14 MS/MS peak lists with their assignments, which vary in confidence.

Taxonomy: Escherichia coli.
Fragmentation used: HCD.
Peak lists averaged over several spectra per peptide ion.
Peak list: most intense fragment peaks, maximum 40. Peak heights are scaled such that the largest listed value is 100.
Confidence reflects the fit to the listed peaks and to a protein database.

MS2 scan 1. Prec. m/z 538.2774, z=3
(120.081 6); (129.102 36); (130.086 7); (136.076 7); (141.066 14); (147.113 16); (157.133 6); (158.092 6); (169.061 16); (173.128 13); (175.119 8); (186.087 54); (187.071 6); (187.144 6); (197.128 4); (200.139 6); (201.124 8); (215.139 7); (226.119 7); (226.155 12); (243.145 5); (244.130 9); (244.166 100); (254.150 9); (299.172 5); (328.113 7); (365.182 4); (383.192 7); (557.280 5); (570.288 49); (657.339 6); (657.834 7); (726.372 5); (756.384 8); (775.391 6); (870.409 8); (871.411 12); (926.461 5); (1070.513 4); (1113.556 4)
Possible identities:
#1 ANITVN(deam)KN(deam)SVPNDPK (confidence 75%)
#2 AN(deam)ITVNKN(deam)SVPNDPK (confidence 20%)
#3 AN(deam)ITVN(deam)KNSVPNDPK (confidence 5%)
The site of the modification is ambiguous.
Peak identities for the leading candidate: {"244.166": "y2", "186.087": "b2", "570.288": "y5", "129.102": "y1-H2O", "169.061": "b2-NH3", "147.113": "y1", "173.128": "internal-TV-CO", "226.155": "y2-H2O", "871.411": "y8", "244.130": "internal-N(deam)K", "201.124": "internal-TV", "756.384": "y7", "130.086": "y1-NH3", "383.192": "b4-NH3", "657.834": "y12 2+", "215.139": "internal-IT", "158.092": "a2", "187.144": "internal-IT-CO", "299.172": "b3", "926.461": "b9-H2O", "197.128": "internal-VP"}

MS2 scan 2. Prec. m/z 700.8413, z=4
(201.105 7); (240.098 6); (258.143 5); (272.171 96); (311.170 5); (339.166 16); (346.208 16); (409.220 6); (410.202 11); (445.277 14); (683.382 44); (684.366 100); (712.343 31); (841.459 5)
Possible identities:
#1 AGIEAANFPFC(cam)TIEPNTGVVPMPDPR (confidence 60%)
#2 something unlisted (confidence 40%)
Peak identities: {"272.171": "y2", "712.343": "y6", "258.143": "internal-TGV"}

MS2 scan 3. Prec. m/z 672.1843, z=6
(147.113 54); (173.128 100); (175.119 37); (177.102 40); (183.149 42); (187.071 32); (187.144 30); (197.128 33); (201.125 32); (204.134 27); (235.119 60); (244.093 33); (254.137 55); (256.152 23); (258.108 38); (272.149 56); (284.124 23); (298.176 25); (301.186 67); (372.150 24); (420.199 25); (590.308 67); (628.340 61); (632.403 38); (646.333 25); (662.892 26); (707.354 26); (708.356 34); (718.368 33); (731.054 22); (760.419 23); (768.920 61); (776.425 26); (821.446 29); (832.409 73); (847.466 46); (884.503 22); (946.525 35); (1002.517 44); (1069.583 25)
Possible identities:
#1 AGDQIQSGVDAAIKPGNTLPMRN(deam)IPVGSTVHNVEMKPGK (confidence 25%)
#2 AGDQIQSGVDAAIKPGN(deam)TLPMRNIPVGSTVHNVEMKPGK (confidence 20%)
#3 AGDQIQSGVDAAIKPGNTLPMRNIPVGSTVHN(deam)VEMKPGK (confidence 15%)
#4 something unlisted (confidence 40%)
The site of the modification is ambiguous.
Peak identities for the leading candidate: {"301.186": "y3", "272.149": "y5-NH3 2+", "147.113": "y1", "244.093": "b3", "204.134": "y2", "372.150": "b4"}

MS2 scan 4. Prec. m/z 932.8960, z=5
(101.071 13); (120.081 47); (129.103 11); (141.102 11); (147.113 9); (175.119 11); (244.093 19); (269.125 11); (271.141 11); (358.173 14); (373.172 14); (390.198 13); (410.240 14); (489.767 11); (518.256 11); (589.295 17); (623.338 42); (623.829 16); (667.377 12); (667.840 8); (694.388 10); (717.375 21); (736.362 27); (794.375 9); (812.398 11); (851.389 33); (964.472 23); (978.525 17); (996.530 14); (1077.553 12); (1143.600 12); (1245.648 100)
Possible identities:
#1 AAQSPLVETVFVAPGNAGTALEPALQNVAIGVTDIPALLDFAQNEK (confidence 90%)
Peak identities: {"1245.648": "y11", "120.081": "F immonium", "851.389": "y7", "736.362": "y6", "964.472": "y8", "244.093": "internal-NE", "978.525": "b10-H2O", "589.295": "y5", "373.172": "y3-NH3", "996.530": "b10", "358.173": "b4", "410.240": "internal-PALQ", "101.071": "Q immonium", "390.198": "y3", "1077.553": "y9", "667.377": "b7", "1143.600": "b11", "269.125": "internal-PGN", "129.103": "y1-H2O", "271.141": "b3", "518.256": "y4", "147.113": "y1"}

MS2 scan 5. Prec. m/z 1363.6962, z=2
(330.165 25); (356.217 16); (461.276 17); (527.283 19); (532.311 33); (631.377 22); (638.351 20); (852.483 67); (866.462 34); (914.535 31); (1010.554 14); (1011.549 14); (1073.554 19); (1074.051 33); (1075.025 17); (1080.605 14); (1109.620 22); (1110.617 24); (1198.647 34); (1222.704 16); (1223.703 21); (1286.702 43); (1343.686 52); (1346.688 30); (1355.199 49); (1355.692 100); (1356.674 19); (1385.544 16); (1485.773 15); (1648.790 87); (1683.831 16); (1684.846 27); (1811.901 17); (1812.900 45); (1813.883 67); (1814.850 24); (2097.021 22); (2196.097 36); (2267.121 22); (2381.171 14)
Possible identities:
#1 AMEAPLRQIVLN(deam)C(cam)GEEPSVVANTVK (confidence 90%)
Peak identities: {"1355.692": "precursor-NH3 2+ iso1", "1813.883": "b16 iso1", "1355.199": "precursor-NH3 2+", "1812.900": "b16", "532.311": "y5", "914.535": "y9", "1684.846": "b15 iso1", "1110.617": "b10 iso1", "1109.620": "b10", "631.377": "y6", "1223.703": "b11 iso1", "461.276": "y4", "1222.704": "b11", "1683.831": "b15", "1011.549": "b9 iso1", "1010.554": "b9"}

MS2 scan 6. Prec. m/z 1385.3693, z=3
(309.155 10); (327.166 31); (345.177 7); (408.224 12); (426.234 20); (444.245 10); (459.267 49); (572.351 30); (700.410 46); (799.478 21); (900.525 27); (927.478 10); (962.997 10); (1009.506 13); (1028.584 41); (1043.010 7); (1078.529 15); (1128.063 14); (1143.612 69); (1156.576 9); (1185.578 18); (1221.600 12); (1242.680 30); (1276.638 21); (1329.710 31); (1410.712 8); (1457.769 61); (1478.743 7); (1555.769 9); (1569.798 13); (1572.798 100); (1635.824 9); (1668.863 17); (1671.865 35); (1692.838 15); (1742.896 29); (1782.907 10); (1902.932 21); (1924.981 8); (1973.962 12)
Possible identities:
#1 AALAAATTVNGGTVHFKGEVVN(deam)AAC(cam)AVDAGSVDQTVQLGQVR (confidence 55%)
#2 AALAAATTVN(deam)GGTVHFKGEVVNAAC(cam)AVDAGSVDQTVQLGQVR (confidence 30%)
The site of the modification is ambiguous.
Peak identities for the leading candidate: {"1572.798": "y15", "1143.612": "y10", "1457.769": "y14", "459.267": "y4", "700.410": "y6", "1028.584": "y9", "1671.865": "y16", "1329.710": "y12", "1242.680": "y11", "572.351": "y5", "1742.896": "y17", "900.525": "y8", "799.478": "y7", "1902.932": "y18", "1692.838": "y33 2+", "1569.798": "y30-H2O 2+", "1973.962": "y19", "1635.824": "y32 2+", "1555.769": "y15-NH3", "1478.743": "y28 2+", "345.177": "internal-AATT"}

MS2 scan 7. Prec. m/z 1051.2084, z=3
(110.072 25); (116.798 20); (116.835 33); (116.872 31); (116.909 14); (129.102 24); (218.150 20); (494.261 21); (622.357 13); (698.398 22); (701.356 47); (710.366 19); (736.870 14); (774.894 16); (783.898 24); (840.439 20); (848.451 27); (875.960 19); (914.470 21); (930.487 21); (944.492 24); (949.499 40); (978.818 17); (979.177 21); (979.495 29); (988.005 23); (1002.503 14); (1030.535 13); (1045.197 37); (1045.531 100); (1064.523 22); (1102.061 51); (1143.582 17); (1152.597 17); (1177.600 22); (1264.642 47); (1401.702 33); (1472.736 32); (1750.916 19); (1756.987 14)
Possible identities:
#1 AM(ox)VQHVIDAANELGAAHVHLVYGHGGDLLK (confidence 60%)
#2 VMQAGAAGYLSKGAAPQEVVSAIRSVYSGQR (confidence 10%)
#3 something unlisted (confidence 30%)
More than one peptide fits the precursor and some of the fragments.
Peak identities for the leading candidate: {"1045.531": "precursor-NH3 3+", "1045.197": "precursor-H2O 3+", "1401.702": "b14-CH4SO", "1472.736": "b15-CH4SO", "110.072": "H immonium", "129.102": "y1-H2O"}

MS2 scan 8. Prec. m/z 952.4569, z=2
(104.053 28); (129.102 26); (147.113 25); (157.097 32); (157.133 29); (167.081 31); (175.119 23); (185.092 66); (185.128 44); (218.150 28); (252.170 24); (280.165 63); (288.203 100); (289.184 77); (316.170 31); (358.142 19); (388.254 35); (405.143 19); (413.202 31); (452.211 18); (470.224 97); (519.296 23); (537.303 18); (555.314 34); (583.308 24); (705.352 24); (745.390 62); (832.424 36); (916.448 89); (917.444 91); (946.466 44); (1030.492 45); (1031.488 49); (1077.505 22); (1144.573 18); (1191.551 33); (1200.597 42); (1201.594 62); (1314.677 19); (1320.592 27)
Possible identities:
#1 AIMASDLGLN(deam)PN(deam)SAGSDIR (confidence 90%)
Peak identities: {"288.203": "y2", "185.128": "b2", "316.170": "b3", "157.133": "a2", "104.053": "M immonium", "705.352": "y7", "175.119": "y1", "405.143": "internal-MASD"}

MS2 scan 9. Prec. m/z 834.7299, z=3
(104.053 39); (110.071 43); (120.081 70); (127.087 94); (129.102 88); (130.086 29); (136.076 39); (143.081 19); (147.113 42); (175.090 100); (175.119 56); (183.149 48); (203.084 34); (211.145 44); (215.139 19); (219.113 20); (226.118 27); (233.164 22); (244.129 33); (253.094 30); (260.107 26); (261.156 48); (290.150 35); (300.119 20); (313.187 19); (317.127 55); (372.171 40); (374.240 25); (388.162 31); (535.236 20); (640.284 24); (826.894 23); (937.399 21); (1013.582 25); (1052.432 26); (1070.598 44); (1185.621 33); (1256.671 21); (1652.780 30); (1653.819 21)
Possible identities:
#1 AMGGMAAFIPSKDEEHNN(deam)QVLNK (confidence 50%)
#2 AMGGMAAFIPSKDEEHN(deam)NQVLNK (confidence 40%)
The site of the modification is ambiguous.
Peak identities for the leading candidate: {"175.090": "a2", "129.102": "y1-H2O", "120.081": "F immonium", "317.127": "b4", "261.156": "y2", "183.149": "internal-IP-CO", "211.145": "internal-IP", "110.071": "H immonium", "147.113": "y1", "104.053": "M immonium", "290.150": "internal-AAF", "203.084": "b2", "244.129": "y2-NH3", "1652.780": "y14", "130.086": "y1-NH3", "260.107": "b3", "374.240": "y3", "826.894": "y14 2+", "219.113": "internal-AF", "313.187": "internal-PSK", "143.081": "internal-AA"}

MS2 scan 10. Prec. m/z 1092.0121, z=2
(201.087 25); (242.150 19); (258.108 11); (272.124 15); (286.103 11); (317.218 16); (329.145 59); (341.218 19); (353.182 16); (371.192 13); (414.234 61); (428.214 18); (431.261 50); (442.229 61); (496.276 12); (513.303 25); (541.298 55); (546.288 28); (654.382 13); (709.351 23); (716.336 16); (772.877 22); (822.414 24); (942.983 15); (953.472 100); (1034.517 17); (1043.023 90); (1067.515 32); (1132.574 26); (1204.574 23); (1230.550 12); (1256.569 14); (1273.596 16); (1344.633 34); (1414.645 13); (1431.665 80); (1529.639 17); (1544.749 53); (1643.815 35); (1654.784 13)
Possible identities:
#1 AEAGIVISAS(ph)HNPFYDNGIK (confidence 95%)
#2 AEAGIVIS(ph)ASHNPFYDNGIK (confidence 5%)
The site of the modification is ambiguous.
Peak identities for the leading candidate: {"953.472": "y8", "1043.023": "precursor-H3PO4 2+", "1431.665": "y13-H3PO4", "442.229": "b5", "414.234": "y4-NH3", "329.145": "b4", "541.298": "b6", "1544.749": "y14-H3PO4", "431.261": "y4", "1643.815": "y15-H3PO4", "1344.633": "y12-H3PO4", "1067.515": "y9", "546.288": "y5", "1132.574": "b12-H3PO4", "201.087": "b2", "513.303": "a6", "822.414": "y15-H3PO4 2+", "709.351": "y6", "1204.574": "y10", "772.877": "y14-H3PO4 2+", "341.218": "internal-AGIV", "242.150": "internal-AGI", "1529.639": "y13", "317.218": "y3", "1273.596": "y11-H3PO4", "716.336": "y13-H3PO4 2+", "942.983": "y18-H3PO4 2+", "272.124": "b3", "371.192": "internal-EAGI", "1654.784": "b16-H3PO4", "654.382": "b7", "1230.550": "b12", "258.108": "internal-EAG"}

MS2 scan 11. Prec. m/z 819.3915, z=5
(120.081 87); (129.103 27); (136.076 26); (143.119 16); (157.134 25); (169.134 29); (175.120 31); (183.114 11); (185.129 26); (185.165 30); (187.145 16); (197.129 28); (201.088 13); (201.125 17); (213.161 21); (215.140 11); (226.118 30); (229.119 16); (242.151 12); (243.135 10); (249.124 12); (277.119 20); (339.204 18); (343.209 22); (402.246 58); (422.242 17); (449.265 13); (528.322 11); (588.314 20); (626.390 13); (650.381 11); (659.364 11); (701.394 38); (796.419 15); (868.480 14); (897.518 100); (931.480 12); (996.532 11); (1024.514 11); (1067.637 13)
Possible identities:
#1 ALASIEDFN(deam)EAFGTHFSDEEVDTIGGLVMQAFGHLPAR (confidence 60%)
#2 something unlisted (confidence 40%)
Peak identities: {"120.081": "F immonium", "175.120": "y1", "185.129": "b2", "157.134": "a2", "343.209": "b4", "868.480": "y8", "996.532": "y9", "650.381": "y6"}

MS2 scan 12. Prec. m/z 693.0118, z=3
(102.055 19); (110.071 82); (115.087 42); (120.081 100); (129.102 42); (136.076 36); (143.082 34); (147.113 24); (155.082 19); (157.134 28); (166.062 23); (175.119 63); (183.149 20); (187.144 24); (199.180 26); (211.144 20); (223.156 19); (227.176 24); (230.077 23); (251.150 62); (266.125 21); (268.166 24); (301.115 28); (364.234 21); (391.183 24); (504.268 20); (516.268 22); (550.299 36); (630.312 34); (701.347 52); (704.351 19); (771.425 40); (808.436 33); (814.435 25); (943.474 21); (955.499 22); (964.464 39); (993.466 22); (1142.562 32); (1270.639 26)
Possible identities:
#1 AAIDN(deam)AIHQAQELANGFHR (confidence 99%)
Peak identities: {"120.081": "F immonium", "110.071": "H immonium", "175.119": "y1", "251.150": "internal-IH", "701.347": "y6", "115.087": "a2", "630.312": "y5", "143.082": "b2", "1142.562": "y10", "1270.639": "y11", "814.435": "y7", "516.268": "y4", "943.474": "y8", "266.125": "internal-HQ", "102.055": "E immonium", "704.351": "y12 2+", "223.156": "internal-IH-CO"}

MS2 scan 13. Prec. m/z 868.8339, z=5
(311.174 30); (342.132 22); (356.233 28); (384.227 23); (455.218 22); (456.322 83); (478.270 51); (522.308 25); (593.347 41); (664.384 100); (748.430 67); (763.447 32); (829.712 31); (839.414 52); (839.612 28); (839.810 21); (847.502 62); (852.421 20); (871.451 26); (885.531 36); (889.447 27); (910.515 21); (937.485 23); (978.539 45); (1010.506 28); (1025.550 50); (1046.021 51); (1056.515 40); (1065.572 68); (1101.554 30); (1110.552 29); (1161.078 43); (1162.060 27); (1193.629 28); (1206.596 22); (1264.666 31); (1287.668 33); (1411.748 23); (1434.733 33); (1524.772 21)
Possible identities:
#1 AAPDEITTAWPVN(deam)VGPLNPHLYTPNQMFAQSMVYEPLVK (confidence 20%)
#2 AAPDEITTAWPVNVGPLN(deam)PHLYTPNQMFAQSMVYEPLVK (confidence 20%)
#3 AAPDEITTAWPVNVGPLNPHLYTPN(deam)QMFAQSMVYEPLVK (confidence 15%)
#4 something unlisted (confidence 45%)
The site of the modification is ambiguous.
Peak identities for the leading candidate: {"456.322": "y4", "1065.572": "y9", "748.430": "y6", "847.502": "y7", "978.539": "y8", "1056.515": "b10", "1264.666": "y11", "1193.629": "y10", "1411.748": "y12", "455.218": "internal-PDEI", "342.132": "internal-PDE", "1524.772": "y13-H2O", "852.421": "b9-H2O"}

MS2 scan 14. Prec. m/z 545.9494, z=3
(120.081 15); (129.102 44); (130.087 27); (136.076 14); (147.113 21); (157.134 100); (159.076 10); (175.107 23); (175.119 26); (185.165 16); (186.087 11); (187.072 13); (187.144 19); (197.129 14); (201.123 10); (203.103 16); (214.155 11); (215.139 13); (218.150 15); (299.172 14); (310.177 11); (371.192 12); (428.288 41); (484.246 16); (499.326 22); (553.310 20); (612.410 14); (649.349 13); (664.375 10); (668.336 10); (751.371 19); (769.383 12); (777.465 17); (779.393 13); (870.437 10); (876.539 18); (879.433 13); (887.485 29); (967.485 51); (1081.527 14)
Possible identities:
#1 AIN(deam)ALANPTTN(deam)SYKR (confidence 90%)
#2 AINALAN(deam)PTTN(deam)SYKR (confidence 10%)
The site of the modification is ambiguous.
Peak identities for the leading candidate: {"157.134": "a2", "967.485": "y8", "175.119": "y1", "553.310": "y4", "751.371": "y6-H2O", "484.246": "y8 2+", "299.172": "internal-LAN", "1081.527": "y9", "136.076": "Y immonium", "769.383": "y6", "371.192": "b4", "668.336": "y5", "870.437": "y7"}